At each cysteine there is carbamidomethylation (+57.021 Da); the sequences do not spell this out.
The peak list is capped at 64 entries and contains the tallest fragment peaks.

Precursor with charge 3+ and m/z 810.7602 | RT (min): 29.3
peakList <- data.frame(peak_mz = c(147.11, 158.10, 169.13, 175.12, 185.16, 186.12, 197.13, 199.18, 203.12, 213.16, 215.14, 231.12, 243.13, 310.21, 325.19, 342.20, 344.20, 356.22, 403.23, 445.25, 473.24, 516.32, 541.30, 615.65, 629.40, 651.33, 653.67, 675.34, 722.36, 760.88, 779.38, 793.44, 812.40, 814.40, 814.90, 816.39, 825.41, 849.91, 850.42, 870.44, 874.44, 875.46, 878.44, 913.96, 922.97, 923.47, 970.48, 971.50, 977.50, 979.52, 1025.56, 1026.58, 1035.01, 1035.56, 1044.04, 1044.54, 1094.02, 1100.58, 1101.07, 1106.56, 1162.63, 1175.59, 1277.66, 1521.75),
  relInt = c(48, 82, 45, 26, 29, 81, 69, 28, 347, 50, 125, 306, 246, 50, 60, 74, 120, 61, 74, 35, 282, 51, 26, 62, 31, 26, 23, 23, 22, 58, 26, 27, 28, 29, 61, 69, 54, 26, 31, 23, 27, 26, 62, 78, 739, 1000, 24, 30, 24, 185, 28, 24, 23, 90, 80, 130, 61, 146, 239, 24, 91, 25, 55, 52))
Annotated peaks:
147.11	y1
403.23	y4
516.32	y5
629.40	y6
1162.63	y11
1277.66	y12
760.88	y14^2
874.44	y16^2
922.97	y17^2
979.52	y18^2
1044.04	y19^2
1100.58	y20^2
231.12	b2
344.20	b3
473.24	b4
816.39	y15-NH3^2
913.96	y17-H2O^2
203.12	a2
169.13	internal PV-CO
185.16	internal VI-CO
197.13	internal PV
213.16	internal VI
215.14	internal IE-CO
243.13	internal IE
310.21	internal IPV
325.19	internal PVQ
342.20	internal VIE
356.22	internal IEI
923.47	y17^2 M+1
1044.54	y19^2 M+1
1101.07	y20^2 M+1
Candidates, best first: {"MVIEIPVQGWDHGTTHLINAAK": 0.99}
Modifications: none
Mass error: +2.6 ppm
Explained intensity: 80%
Bond coverage: 12 of 21
From protein: Tumor necrosis factor alpha-induced protein 3 (TNFAIP3, P21580)
Location: 308-329
Measured neutral mass: 2429.259 Da
Residues the ladder does not order: M1-V2, V7-Q8, G9-W10, H12-H16, N19-A21

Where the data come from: Sample from Homo sapiens. HEK293T cells expressing GAG-bait fusions plus VSV-G and tagged VSV-G; released virus-like particles purified by single-step antibody capture; proteins digested and analysed by LC-MS/MS on a Q Exactive. Recorded for this sample: strain: HEK293T; material: virus-like particles; genotype: GAG-A20 (TNFAIP3) bait. Fragmentation = HCD.